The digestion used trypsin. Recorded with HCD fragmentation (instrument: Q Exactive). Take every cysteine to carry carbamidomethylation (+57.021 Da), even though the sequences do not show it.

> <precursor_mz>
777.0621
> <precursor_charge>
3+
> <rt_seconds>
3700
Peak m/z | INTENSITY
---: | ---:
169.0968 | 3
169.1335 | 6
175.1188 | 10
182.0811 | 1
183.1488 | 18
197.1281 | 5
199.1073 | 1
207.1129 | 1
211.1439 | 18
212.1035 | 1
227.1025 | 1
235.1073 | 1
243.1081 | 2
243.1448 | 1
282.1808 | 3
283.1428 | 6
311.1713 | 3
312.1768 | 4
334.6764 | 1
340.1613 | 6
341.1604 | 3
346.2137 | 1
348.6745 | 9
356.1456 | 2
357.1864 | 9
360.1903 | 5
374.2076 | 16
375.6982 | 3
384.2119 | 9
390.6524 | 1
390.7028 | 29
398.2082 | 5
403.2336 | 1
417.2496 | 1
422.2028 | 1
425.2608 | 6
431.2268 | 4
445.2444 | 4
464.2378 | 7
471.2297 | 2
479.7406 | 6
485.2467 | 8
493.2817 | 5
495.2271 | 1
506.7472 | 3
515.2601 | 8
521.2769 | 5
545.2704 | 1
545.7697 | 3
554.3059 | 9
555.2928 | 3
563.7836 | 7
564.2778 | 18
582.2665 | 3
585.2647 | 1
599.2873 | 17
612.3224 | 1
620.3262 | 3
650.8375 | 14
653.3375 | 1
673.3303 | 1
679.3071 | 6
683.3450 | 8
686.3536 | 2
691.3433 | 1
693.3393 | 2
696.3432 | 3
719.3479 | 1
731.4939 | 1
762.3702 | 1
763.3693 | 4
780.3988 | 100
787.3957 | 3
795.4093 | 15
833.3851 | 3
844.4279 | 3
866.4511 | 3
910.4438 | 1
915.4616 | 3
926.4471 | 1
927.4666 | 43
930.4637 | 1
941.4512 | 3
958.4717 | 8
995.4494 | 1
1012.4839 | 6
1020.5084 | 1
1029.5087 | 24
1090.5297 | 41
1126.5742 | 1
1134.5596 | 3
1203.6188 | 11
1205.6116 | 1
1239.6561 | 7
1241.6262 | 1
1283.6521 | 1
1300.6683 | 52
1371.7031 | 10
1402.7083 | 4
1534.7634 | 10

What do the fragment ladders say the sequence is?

The neutral mass of the precursor (m/z 777.0621, 3+) is 2328.164 Da.

y series, reading in from the C-terminus, initial value water plus a proton (19.018):
y1 175.1188: +156.1010 = R
y2 312.1768: +137.0580 = H
y3 425.2608: +113.0840 = L/I
y4 554.3059: +129.0451 = E
y5 683.3450: +129.0391 = E
y6 780.3988: +97.0538 = P
y7 927.4666: +147.0678 = F
y8 1090.5297: +163.0631 = Y
y9 1203.6188: +113.0891 = L/I
y10 1300.6683: +97.0495 = P
y11 1371.7031: +71.0348 = A
y12 1534.7634: +163.0603 = Y
Mass difference, last y ion to MH+: 794.41 = an unresolved gap

b ladder as read from the N-terminus, with a proton (1.007) as the base:
b(n) 357.1864: +356.1791 = an unresolved gap
b(n) 485.2467: +128.0603 = Q
b(n) 599.2873: +114.0406 = N
b(n) 696.3432: +97.0559 = P
b(n) 795.4093: +99.0661 = V
b(n) 958.4717: +163.0624 = Y
b(n) 1029.5087: +71.0370 = A
b(n) 1239.6561: +210.1474 = possibly L/I + P
b(n) 1402.7083: +163.0522 = Y

Sequence with mass gaps: [gap 356.1791]QNPVYAPLYFPEELHR. Each L may be isoleucine.

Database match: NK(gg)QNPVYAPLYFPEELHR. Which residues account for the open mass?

356.1791 = NK(gg) (calculated 356.181)
The whole peptide comes to 2328.165 Da, against 2328.164 measured.

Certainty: very high, 98%
Matched peaks: 169.0968 -> int AP, 169.1335 -> int PV-CO, 175.1188 -> y_1, 183.1488 -> int PL-CO, 197.1281 -> int PV, 199.1073 -> int PE-CO, 207.1129 -> int YA-CO, 211.1439 -> int PL, 212.1035 -> int NP, 227.1025 -> int PE, 235.1073 -> int YA, 243.1081 -> int QN, 282.1808 -> int APL, 311.1713 -> int NPV, 312.1768 -> y_2, 340.1613 -> b_2-NH3, 348.6745 -> b_5²⁺, 356.1456 -> int PEE, 357.1864 -> b_2, 360.1903 -> int PVY, 374.2076 -> int PLY, 390.7028 -> y_6²⁺, 398.2082 -> b_6²⁺, 425.2608 -> y_3, 431.2268 -> int PVYA, 445.2444 -> int YAPL, 464.2378 -> y_7²⁺, 471.2297 -> b_7-NH3²⁺, 479.7406 -> b_7²⁺, 485.2467 -> b_3, 506.7472 -> b_8-NH3²⁺, 515.2601 -> b_8²⁺, 521.2769 -> int PLYF, 545.7697 -> y_8²⁺, 554.3059 -> y_4, 563.7836 -> b_9²⁺, 582.2665 -> b_4-NH3, 599.2873 -> b_4, 620.3262 -> b_10²⁺, 650.8375 -> y_10²⁺, 679.3071 -> b_5-NH3, 683.3450 -> y_5, 686.3536 -> y_11²⁺, 693.3393 -> b_11-NH3²⁺, 696.3432 -> b_5, 763.3693 -> y_6-NH3, 780.3988 -> y_6, 795.4093 -> b_6, 910.4438 -> y_7-NH3, 927.4666 -> y_7, 941.4512 -> b_7-NH3, 958.4717 -> b_7, 1012.4839 -> b_8-NH3, 1029.5087 -> b_8, 1090.5297 -> y_8, 1203.6188 -> y_9, 1239.6561 -> b_10, 1283.6521 -> y_10-NH3, 1300.6683 -> y_10, 1371.7031 -> y_11, 1402.7083 -> b_11, 1534.7634 -> y_12